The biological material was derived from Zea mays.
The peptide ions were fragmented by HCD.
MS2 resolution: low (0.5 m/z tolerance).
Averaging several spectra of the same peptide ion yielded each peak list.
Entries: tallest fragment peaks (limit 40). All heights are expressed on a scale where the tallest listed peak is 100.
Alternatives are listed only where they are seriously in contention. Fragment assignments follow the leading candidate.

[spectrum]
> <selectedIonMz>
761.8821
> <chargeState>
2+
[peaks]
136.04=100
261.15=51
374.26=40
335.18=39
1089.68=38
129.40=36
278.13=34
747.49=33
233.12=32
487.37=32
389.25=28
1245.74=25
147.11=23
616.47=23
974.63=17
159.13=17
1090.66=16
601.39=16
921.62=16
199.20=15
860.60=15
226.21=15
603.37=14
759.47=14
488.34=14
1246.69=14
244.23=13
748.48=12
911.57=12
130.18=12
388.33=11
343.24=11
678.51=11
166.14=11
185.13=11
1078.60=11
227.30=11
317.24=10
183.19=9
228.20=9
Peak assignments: y1 147.11, y2-NH3 244.23, y2 or b2-NH3 261.15, b2 278.13, b3-H2O 317.24, b3 335.18, y3 374.26, y4 487.37, y4 isotope 488.34, y5 616.47, y6 747.49, y6 isotope 748.48, b7-NH3 759.47, y7 860.60, y8 974.63, y9 1089.68, y9 isotope 1090.66, y11 1245.74, y11 isotope 1246.69
Best candidate: YNGVDNLMEILNK (confident, 99%)
Modifications: none
Calculated monoisotopic mass: 1521.7497 Da
Share of listed intensity explained: 53%
Bond coverage: 10 of 12
Residues the ladder does not order: Y1-N2, L11-N12